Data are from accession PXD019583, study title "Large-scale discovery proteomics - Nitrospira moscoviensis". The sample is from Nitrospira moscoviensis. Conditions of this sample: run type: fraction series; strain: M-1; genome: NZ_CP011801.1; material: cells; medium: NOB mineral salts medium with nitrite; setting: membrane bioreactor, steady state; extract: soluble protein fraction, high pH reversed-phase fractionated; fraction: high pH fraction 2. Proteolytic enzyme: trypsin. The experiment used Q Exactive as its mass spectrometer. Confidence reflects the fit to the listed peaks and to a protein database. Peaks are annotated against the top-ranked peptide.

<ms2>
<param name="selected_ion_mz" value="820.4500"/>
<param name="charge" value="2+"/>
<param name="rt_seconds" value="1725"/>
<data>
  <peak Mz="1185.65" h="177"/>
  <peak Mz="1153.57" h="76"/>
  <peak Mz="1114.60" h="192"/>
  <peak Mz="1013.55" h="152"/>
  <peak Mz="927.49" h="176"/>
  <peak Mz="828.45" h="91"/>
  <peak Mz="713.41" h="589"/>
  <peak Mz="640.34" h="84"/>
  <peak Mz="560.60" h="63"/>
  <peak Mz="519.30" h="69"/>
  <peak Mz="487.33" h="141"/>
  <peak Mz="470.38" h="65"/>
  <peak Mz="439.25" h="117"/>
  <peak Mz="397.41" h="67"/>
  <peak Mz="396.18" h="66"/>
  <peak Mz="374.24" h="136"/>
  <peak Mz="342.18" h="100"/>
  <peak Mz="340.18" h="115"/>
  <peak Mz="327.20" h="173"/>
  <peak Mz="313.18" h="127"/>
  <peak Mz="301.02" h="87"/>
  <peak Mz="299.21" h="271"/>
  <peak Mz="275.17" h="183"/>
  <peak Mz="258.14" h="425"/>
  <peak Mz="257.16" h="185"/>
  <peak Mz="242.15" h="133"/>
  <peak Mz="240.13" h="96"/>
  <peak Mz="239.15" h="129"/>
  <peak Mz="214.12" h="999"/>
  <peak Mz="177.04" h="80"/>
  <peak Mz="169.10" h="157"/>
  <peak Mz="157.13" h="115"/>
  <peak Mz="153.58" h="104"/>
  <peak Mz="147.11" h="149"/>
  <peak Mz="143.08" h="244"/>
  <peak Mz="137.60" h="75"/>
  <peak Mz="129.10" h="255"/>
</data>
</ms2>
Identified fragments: y1 +K (147.11) | y2 +Q (275.17) | y3 +V (374.24) | y4 +L (487.33) | y6 +PE (713.41) | y7 +D (828.45) | y9 +GK (1013.55) | y10 +T (1114.60) | y11 +A (1185.65) | b2 +AA (143.08) | b3 +A (214.12) | b4 +I (327.20) | b10 (927.49) | b12 +PE (1153.57) | y1-H2O (129.10) | y2-H2O (257.16) | y2-NH3 (258.14) | a4 (299.21) | IQ internal (242.15) | AIQ internal (313.18) | PEL internal (340.18) | PELV internal (439.25)
Interpretation: AAAIQATGKDPELVQK
How sure: 99%
Other candidates: none found
Modifications: none | Chemical formula: C71H122N20O24 | Monoisotopic mass: 1638.8941 Da | Error: -5.3 ppm | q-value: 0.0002